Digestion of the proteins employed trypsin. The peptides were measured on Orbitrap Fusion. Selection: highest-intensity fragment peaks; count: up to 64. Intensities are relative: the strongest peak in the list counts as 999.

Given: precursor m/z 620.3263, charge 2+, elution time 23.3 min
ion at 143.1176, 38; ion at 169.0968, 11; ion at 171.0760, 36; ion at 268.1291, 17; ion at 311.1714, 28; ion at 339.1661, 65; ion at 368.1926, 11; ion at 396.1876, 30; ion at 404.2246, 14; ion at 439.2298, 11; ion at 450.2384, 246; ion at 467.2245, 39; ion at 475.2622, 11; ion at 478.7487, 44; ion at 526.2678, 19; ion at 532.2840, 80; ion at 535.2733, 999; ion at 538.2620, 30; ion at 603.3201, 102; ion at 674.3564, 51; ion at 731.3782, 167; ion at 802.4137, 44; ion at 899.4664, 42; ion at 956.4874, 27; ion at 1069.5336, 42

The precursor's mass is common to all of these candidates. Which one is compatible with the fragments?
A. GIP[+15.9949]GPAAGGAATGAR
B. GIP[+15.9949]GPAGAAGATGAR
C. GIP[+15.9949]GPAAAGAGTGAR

B
Matched b and y ions: 11 for A, 13 for B and 10 for C.

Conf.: probable, 90%
Peak labels:
143.1176,a_2
169.0968,internal PA
171.0760,internal P[+15.9949]G
268.1291,internal P[+15.9949]GP
339.1661,internal P[+15.9949]GPA
368.1926,internal PAGAA
396.1876,internal P[+15.9949]GPAG
404.2246,y_4
450.2384,y_11 2+
467.2245,internal P[+15.9949]GPAGA
475.2622,y_5
478.7487,y_12 2+
526.2678,y_13-H2O 2+
532.2840,y_6
535.2733,y_13 2+
603.3201,y_7
674.3564,y_8
731.3782,y_9
802.4137,y_10
899.4664,y_11
956.4874,y_12
1069.5336,y_13